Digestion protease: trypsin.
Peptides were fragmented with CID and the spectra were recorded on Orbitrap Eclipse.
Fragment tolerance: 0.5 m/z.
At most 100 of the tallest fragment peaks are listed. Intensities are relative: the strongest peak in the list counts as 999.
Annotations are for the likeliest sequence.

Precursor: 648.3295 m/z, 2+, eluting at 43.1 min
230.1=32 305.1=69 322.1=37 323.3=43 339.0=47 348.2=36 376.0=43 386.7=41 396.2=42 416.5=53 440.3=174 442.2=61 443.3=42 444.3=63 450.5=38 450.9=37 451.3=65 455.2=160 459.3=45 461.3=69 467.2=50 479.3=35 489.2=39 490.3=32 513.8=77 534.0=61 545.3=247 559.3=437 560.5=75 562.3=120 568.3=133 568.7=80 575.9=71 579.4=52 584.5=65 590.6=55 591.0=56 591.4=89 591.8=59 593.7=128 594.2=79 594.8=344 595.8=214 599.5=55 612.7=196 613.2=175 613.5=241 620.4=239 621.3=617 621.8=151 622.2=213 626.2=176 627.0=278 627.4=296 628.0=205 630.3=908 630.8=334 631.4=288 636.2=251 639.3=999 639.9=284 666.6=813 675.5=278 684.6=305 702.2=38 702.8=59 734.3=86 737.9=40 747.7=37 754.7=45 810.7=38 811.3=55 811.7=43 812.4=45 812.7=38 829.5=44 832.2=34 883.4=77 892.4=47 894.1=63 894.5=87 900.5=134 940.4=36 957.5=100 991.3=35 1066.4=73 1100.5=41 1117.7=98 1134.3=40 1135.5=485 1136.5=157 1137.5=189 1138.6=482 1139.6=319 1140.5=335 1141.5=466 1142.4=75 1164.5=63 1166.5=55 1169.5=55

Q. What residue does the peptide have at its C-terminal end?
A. The residue is cysteine (C).

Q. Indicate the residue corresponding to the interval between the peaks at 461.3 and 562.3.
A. Observed 101.0, residue mass 101.0, matched to threonine (T).

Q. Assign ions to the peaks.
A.
* 339.0 = y2
* 396.2 = y3
* 461.3 = b1
* 467.2 = y4
* 545.3 = b2-17
* 559.3 = b8^2+
* 562.3 = b2
* 621.3 = y6
* 639.3 = prec-18^2+
* 675.5 = b3
* 734.3 = y7
* 829.5 = b5
* 883.4 = b6-17
* 900.5 = b6
* 957.5 = b7
* 1100.5 = b8-17
* 1117.7 = b8

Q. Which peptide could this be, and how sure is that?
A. (tmtpro)-RTLPGAGC(cam)C(cam) (high, 99%)

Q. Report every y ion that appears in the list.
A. y2, y3, y4, y6 and y7.